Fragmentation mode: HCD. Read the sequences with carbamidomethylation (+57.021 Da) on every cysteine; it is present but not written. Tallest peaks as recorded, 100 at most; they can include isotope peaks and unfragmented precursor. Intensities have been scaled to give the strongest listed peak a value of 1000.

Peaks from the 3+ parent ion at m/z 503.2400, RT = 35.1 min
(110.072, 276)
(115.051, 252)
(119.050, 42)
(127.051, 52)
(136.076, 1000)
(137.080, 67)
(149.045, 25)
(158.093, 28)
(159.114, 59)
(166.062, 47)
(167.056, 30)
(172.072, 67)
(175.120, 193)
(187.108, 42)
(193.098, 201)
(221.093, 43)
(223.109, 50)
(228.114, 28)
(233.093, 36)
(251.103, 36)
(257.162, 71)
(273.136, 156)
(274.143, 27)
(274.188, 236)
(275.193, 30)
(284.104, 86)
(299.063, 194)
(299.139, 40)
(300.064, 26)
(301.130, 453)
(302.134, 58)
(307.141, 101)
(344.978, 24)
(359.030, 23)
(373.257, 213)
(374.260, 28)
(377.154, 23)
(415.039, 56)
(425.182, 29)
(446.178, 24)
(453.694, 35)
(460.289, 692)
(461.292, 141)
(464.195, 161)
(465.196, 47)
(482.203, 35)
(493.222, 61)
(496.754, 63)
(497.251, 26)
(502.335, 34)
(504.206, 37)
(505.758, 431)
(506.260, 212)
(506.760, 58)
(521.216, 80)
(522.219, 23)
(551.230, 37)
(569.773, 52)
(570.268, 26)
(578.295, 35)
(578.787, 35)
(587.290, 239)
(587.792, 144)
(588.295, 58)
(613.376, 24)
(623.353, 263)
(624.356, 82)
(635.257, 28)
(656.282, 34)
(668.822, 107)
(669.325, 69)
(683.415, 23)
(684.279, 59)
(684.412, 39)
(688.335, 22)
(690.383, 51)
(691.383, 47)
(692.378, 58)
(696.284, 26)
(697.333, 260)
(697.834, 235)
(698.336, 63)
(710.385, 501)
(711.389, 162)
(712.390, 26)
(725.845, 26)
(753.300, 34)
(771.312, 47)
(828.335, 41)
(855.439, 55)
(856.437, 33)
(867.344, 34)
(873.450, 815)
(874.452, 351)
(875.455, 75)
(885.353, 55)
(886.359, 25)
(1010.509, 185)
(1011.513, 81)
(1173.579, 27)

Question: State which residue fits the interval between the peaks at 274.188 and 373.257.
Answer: The two peaks differ by 99.069; this matches valine (V), residue mass 99.068.

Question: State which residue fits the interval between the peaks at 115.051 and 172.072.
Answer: With a residue mass of 57.021, glycine (G) matches the gap of 57.021.

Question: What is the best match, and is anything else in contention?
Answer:
1. GGGYYHYSYSVVR, probability 0.99

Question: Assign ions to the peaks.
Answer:
imm Y 136.076
y7 873.450
y4 460.289
y6 710.385
YH internal 301.130
y8^2 505.758
y7 M+1 874.452
imm H 110.072
y5 623.353
y11^2 697.333
b2 115.051
y9^2 587.290
y2 274.188
y11^2 M+1 697.834
y3 373.257
y8^2 M+1 506.260
GY-CO internal 193.098
y1 175.120
y8 1010.509
y6 M+1 711.389
YYH internal 464.195
YH-CO internal 273.136
y9^2 M+1 587.792
y4 M+1 461.292
y10^2 668.822
y5 M+1 624.356
y8 M+1 1011.513
GYYH internal 521.216
y7 M+2 875.455
y2-NH3 257.162
y10^2 M+1 669.325
b3 172.072
imm Y M+1 137.080
y11^2 M+2 698.336
y8-H2O^2 496.754
SV-CO internal 159.114
y8^2 M+2 506.760
y9^2 M+2 588.295
y6-H2O 692.378
YH internal M+1 302.134
y7-H2O 855.439
b8 885.353
YS-CO internal 223.109
YYH internal M+1 465.196
GY internal 221.093
SV internal 187.108
YHYS internal 551.230
YS-H2O internal 233.093
YS internal 251.103
b8-H2O 867.344
y7-H2O M+1 856.437
y2 M+1 275.193
y3 M+1 374.260
y1-NH3 158.093
b6 635.257
y9 1173.579
y6 M+2 712.390
y12^2 725.845
b8 M+1 886.359
GYYH internal M+1 522.219

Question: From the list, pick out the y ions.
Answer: y1, y2, y3, y4, y5, y6, y7, y8, y9, y10, y11 and y12.

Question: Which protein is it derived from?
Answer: NADH dehydrogenase [ubiquinone] iron-sulfur protein 7, mitochondrial (NDUFS7, O75251), residues 156 to 168.

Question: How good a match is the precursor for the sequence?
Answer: We calculate m/z 503.2370, so the error is +6.0 ppm.